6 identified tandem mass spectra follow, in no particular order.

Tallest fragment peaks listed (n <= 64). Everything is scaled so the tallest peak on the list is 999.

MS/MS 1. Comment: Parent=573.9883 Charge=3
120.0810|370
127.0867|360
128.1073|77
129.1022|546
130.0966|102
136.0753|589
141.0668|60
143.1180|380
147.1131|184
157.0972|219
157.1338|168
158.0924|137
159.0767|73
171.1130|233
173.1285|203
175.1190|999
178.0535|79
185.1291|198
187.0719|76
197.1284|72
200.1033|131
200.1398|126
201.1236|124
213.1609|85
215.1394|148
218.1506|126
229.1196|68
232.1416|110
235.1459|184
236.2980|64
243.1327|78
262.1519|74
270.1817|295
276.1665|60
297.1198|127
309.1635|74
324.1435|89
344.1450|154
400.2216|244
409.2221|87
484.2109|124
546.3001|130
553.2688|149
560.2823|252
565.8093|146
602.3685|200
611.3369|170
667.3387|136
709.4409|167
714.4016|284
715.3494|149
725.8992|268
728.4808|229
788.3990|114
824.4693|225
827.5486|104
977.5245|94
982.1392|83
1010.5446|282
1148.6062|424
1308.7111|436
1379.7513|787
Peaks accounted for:
y1 +K 147.1131
y2 +A 218.1506
y13²⁺ 611.3369
y14 +S 1308.7111
y15 +A 1379.7513
y16²⁺ +A 725.8992
b2 +GV 157.0972
b3 +I 270.1817
y2-H2O 200.1398
y2-NH3 201.1236
a2 129.1022
First choice: GVIAASAGNHAQGLALAAK (0.90)
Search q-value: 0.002
Precursor neutral mass: 1718.943 Da

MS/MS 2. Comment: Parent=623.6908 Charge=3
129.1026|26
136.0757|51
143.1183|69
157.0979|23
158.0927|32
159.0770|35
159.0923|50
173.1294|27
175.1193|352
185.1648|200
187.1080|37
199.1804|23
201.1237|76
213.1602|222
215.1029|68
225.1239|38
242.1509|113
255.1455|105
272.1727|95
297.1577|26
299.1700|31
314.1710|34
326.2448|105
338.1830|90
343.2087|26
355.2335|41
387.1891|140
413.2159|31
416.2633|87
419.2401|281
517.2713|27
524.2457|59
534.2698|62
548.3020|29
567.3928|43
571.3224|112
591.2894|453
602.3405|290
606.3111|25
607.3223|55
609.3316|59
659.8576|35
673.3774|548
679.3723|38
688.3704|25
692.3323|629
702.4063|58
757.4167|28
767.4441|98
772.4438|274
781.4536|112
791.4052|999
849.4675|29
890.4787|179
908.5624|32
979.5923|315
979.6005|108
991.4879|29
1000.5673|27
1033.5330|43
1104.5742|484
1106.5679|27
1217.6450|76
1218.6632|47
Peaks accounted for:
y1 +R 175.1193
y2 +P 272.1727
y3 +F 419.2401
y4 +D 534.2698
y5 +G 591.2894
y6 +T 692.3323
y7 +V 791.4052
y8 +V 890.4787
b2 +LV 213.1602
b3 +L 326.2448
b5 +LQ 567.3928
b9 908.5624
b10 +A 979.5923
y1-NH3 158.0927
y2-NH3 255.1455
a2 185.1648
internal TG 159.0770
internal VT-CO 173.1294
internal VT 201.1237
internal LQ 242.1509
internal LQG 299.1700
internal LLQ 355.2335
First choice: LVLLQGLGNAVVTGDFPR (0.99)
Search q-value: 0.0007
Precursor neutral mass: 1868.051 Da

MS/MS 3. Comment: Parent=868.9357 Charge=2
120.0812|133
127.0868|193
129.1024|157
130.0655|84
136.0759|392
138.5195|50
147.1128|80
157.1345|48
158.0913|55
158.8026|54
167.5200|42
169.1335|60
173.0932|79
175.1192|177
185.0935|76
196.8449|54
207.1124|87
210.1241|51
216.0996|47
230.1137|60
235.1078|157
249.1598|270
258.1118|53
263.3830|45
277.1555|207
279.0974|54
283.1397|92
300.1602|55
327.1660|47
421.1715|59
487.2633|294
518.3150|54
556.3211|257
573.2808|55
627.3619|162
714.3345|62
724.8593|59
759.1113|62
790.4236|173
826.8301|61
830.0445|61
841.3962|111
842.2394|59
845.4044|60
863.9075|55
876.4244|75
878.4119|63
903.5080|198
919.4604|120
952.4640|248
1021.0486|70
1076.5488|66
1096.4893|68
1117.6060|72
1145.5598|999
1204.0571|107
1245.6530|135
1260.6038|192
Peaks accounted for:
y1 +R 175.1192
y5 556.3211
y6 +A 627.3619
y7 +Y 790.4236
y8 +L 903.5080
y10 +DV 1117.6060
y12 +GA 1245.6530
b2 +AY 235.1078
b4 +AD 421.1715
y1-NH3 158.0913
b13-H2O 1260.6038
a2 207.1124
imm Y 136.0759
First choice: AYADAGADVLYAPGLNR (0.99)
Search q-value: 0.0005
Precursor neutral mass: 1735.857 Da

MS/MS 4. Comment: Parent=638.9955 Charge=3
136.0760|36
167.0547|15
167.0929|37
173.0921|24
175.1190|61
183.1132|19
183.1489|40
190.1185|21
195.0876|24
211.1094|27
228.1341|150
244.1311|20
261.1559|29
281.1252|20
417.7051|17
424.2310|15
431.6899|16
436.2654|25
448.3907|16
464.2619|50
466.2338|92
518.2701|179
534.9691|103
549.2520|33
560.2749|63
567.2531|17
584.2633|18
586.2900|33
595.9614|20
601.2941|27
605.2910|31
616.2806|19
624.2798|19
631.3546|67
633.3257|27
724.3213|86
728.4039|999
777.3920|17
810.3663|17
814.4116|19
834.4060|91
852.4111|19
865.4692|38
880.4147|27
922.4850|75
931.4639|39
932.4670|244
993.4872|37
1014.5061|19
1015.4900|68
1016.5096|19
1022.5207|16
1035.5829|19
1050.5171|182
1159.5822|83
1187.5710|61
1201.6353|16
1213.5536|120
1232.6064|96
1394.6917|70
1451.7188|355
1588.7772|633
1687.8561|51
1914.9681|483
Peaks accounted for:
y1 +R 175.1190
y6 518.2701
y7 +I 631.3546
y8 +P 728.4039
y9 +H 865.4692
y10 +G 922.4850
y11 +L 1035.5829
y15 1394.6917
y16 +G 1451.7188
y17 +H 1588.7772
y18 +V 1687.8561
b2 +LN 228.1341
b4 +VH 464.2619
b9 880.4147
b10 +L 993.4872
b11 +G 1050.5171
b12 +H 1187.5710
y9-H2O²⁺ 424.2310
b2-NH3 211.1094
a4 436.2654
a9 852.4111
a11 1022.5207
a12 1159.5822
precursor-NH3³⁺ 633.3257
precursor 1914.9681
internal HG-CO 167.0929
internal HG 195.0876
First choice: LNVHGGAC(cam)ALGHPIGASGAR (0.99)
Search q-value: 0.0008
Precursor neutral mass: 1913.965 Da

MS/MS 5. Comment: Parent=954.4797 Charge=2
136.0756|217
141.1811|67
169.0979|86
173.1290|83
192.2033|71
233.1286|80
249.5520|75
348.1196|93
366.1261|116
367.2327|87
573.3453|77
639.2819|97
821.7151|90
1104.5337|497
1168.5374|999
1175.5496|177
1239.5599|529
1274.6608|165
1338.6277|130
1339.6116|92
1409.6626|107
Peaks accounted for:
y11 1239.5599
y12 +V 1338.6277
y13 +A 1409.6626
b4-H2O 367.2327
internal AP 169.0979
First choice: AITVNAVAPGFIDTDM(ox)TR (0.90)
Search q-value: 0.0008
Precursor neutral mass: 1906.945 Da

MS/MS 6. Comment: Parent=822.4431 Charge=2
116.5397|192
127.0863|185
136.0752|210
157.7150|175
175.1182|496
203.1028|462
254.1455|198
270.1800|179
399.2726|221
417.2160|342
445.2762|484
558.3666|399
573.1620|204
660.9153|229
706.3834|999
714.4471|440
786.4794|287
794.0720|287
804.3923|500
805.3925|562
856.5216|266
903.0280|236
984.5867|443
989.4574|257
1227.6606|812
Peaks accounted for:
y4 445.2762
y5 +L 558.3666
y7 +GV 714.4471
y9 +AA 856.5216
y10 +Q 984.5867
y13 +GGE 1227.6606
b3 +IGV 270.1800
b4 +M(ox) 417.2160
First choice: IGVM(ox)GGEQAAGVLAQVK (0.90)
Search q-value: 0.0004
Precursor neutral mass: 1642.872 Da

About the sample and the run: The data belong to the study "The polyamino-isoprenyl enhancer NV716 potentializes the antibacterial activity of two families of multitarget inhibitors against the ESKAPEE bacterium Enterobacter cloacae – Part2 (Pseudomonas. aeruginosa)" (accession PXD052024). Sample: Pseudomonas aeruginosa BWHPSA046. The protein sample was treated with trypsin for digestion. These spectra were measured on Q Exactive Plus. Fragment peaks have been charge-reduced to 1+ wherever their charge could be determined.